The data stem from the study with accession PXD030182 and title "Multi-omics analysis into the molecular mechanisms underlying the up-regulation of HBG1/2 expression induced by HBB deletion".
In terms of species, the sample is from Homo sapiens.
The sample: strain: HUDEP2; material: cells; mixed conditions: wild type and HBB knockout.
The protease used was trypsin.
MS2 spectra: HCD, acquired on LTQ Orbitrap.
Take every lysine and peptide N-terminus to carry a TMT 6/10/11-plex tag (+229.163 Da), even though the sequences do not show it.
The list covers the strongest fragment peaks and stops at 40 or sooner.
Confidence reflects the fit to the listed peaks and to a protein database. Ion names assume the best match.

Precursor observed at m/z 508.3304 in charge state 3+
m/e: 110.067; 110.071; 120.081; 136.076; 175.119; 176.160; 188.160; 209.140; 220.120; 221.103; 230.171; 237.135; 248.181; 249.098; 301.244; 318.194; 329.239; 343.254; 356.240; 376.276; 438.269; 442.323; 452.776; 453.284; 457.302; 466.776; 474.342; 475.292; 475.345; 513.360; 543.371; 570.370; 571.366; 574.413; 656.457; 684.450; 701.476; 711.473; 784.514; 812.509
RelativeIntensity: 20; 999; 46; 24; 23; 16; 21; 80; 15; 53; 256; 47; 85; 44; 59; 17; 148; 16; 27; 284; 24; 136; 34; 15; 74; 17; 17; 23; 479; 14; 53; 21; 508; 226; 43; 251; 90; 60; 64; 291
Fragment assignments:
376.276: y1 +K
475.345: y2 +V
574.413: y3 +V
711.473: y4 +H
356.240: y4²⁺
329.239: b1 +V
442.323: b2 +I
571.366: b3 +E
684.450: b4 +L
812.509: b5 +Q
475.292: b6²⁺ +H
466.776: b6-NH3²⁺
301.244: a1
543.371: a3
656.457: a4
784.514: a5
209.140: internal HV-CO
237.135: internal HV
110.071: imm(H)
230.171: cleaved tag
Possible peptides:
1. VIELQHVVK 99%
Explained intensity: 86%; Source protein: Glutamine--tRNA ligase (QARS1, P47897); Location: 644-652